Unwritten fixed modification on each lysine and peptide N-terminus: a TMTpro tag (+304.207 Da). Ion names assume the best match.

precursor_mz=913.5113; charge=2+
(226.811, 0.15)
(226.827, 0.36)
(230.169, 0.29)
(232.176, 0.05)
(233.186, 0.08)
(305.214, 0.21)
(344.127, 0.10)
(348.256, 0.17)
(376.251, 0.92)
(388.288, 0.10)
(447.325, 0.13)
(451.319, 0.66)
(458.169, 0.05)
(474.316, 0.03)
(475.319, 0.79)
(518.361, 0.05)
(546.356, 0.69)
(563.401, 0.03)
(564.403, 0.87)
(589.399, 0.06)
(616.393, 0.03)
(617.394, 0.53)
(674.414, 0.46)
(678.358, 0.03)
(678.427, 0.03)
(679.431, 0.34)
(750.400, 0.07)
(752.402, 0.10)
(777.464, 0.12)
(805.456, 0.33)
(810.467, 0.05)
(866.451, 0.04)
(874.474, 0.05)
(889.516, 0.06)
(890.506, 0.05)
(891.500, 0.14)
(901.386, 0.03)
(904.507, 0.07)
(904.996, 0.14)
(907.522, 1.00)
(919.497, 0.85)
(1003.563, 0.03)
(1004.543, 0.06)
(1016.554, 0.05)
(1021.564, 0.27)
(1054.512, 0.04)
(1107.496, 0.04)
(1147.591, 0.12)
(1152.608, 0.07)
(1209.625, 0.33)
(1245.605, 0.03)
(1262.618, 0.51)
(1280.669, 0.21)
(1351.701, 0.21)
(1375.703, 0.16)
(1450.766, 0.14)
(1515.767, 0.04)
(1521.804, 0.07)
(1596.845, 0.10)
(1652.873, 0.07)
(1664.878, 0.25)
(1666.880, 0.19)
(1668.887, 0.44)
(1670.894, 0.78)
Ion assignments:
| m/z | ion |
|---|---|
| 451.319 | y1 +K |
| 564.403 | y2 +L |
| 679.431 | y3 +D |
| 810.467 | y4 +M |
| 907.522 | y5 +P |
| 1021.564 | y6 +N |
| 1152.608 | y7 +M |
| 1209.625 | y8 +G |
| 1280.669 | y9 +A |
| 1351.701 | y10 +A |
| 1450.766 | y11 +V |
| 376.251 | b1 +A |
| 475.319 | b2 +V |
| 546.356 | b3 +A |
| 617.394 | b4 +A |
| 674.414 | b5 +G |
| 805.456 | b6 +M |
| 919.497 | b7 +N |
| 1016.554 | b8 +P |
| 1147.591 | b9 +M |
| 1262.618 | b10 +D |
| 1375.703 | b11 +L |
| 889.516 | y5-H2O |
| 1003.563 | y6-H2O |
| 1004.543 | y6-NH3 |
| 348.256 | a1 |
| 447.325 | a2 |
| 518.361 | a3 |
| 589.399 | a4 |
| 777.464 | a6 |
| 891.500 | a7 |
| 904.507 | precursor-H2O++ |
| 904.996 | precursor-NH3++ |
| 344.127 | int. PMD |
| 458.169 | int. NPMD |
| 305.214 | tag ion |
Sequences that fit:
  AVAAGMNPMDLK: 0.99
Chemical formula: C67[13C]14H138N16[15N]4O22S2; Calculated mass: 1825.0087 Da; Mass error: -0.4 ppm; Bond coverage: 11 of 11; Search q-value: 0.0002; Measured neutral mass: 1825.008 Da

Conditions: Peptides were generated by digestion with trypsin. Acquisition was done on Orbitrap Fusion Lumos.